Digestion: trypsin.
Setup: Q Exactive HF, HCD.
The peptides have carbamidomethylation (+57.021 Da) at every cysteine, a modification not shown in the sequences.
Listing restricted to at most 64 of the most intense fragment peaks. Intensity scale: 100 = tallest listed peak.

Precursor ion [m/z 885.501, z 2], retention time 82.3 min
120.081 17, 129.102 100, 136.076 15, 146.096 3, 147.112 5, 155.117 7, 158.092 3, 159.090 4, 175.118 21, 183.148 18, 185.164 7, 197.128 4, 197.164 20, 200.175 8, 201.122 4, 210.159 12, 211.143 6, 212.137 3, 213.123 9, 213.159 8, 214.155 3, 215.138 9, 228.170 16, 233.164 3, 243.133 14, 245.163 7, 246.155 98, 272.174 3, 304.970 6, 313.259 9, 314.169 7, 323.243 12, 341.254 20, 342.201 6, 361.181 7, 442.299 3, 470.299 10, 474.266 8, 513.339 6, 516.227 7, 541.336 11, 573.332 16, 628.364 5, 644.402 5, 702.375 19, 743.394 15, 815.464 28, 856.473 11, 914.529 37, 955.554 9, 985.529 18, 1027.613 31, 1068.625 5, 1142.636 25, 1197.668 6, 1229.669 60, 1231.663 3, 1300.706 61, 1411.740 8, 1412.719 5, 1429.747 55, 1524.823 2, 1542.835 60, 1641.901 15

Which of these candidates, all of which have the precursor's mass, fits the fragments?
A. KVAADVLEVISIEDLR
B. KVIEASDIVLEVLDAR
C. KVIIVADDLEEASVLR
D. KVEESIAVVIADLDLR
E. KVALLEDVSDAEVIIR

Select B (KVIEASDIVLEVLDAR). Series b and y, matched ions: 4 for A, 24 for B, 6 for C, 10 for D and 6 for E.

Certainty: very strong
Peak annotations: 158.09 is y(1)-NH3 | 175.12 is y(1) | 185.16 is VI-CO internal | 200.18 is a(2) | 210.16 is b(2)-H2O | 211.14 is b(2)-NH3 | 213.16 is VI internal | 215.14 is IE-CO internal | 228.17 is b(2) | 243.13 is IE internal | 246.16 is y(2) | 313.26 is a(3) | 314.17 is IEA internal | 323.24 is b(3)-H2O | 341.25 is b(3) | 342.20 is VIE internal | 361.18 is y(3) | 442.30 is a(4) | 470.30 is b(4) | 474.27 is y(4) | 513.34 is a(5) | 541.34 is b(5) | 573.33 is y(5) | 628.36 is b(6) | 702.38 is y(6) | 743.39 is b(7) | 815.46 is y(7) | 856.47 is b(8) | 914.53 is y(8) | 1027.61 is y(9) | 1068.63 is b(10) | 1142.64 is y(10) | 1197.67 is b(11) | 1229.67 is y(11) | 1300.71 is y(12) | 1411.74 is y(13)-H2O | 1412.72 is y(13)-NH3 | 1429.75 is y(13) | 1542.84 is y(14) | 1641.90 is y(15)